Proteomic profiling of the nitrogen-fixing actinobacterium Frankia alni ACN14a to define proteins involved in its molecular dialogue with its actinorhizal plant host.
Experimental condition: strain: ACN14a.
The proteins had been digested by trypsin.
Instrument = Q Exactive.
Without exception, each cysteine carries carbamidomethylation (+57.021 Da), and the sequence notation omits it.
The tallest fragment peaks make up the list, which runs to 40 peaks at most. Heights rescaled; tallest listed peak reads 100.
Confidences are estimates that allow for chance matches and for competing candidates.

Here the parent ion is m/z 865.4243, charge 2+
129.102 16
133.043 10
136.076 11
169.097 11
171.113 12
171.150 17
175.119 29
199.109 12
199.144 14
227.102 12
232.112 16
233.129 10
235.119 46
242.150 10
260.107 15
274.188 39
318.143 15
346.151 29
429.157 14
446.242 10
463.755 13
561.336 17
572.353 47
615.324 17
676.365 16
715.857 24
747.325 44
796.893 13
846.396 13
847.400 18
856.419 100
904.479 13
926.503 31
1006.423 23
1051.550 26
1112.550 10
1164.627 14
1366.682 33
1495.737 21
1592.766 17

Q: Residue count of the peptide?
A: 15 residues in total.

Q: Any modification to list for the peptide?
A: No, none.

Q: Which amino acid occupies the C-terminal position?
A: Arginine, R.

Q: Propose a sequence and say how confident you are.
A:
1) HPESDIFLDDVTVSR - secure, 99%

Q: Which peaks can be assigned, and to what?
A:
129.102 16 unassigned
133.043 10 unassigned
136.076 11 unassigned
169.097 11 unassigned
171.113 12 unassigned
171.150 17 unassigned
175.119 29 y1
199.109 12 PE-CO internal
199.144 14 unassigned
227.102 12 PE internal
232.112 16 unassigned
233.129 10 unassigned
235.119 46 b2
242.150 10 unassigned
260.107 15 unassigned
274.188 39 unassigned
318.143 15 unassigned
346.151 29 b3-H2O
429.157 14 unassigned
446.242 10 unassigned
463.755 13 unassigned
561.336 17 y5
572.353 47 unassigned
615.324 17 unassigned
676.365 16 y6
715.857 24 unassigned
747.325 44 unassigned
796.893 13 y14^2
846.396 13 unassigned
847.400 18 unassigned
856.419 100 p-H2O^2
904.479 13 y8
926.503 31 unassigned
1006.423 23 unassigned
1051.550 26 y9
1112.550 10 unassigned
1164.627 14 y10
1366.682 33 y12
1495.737 21 y13
1592.766 17 y14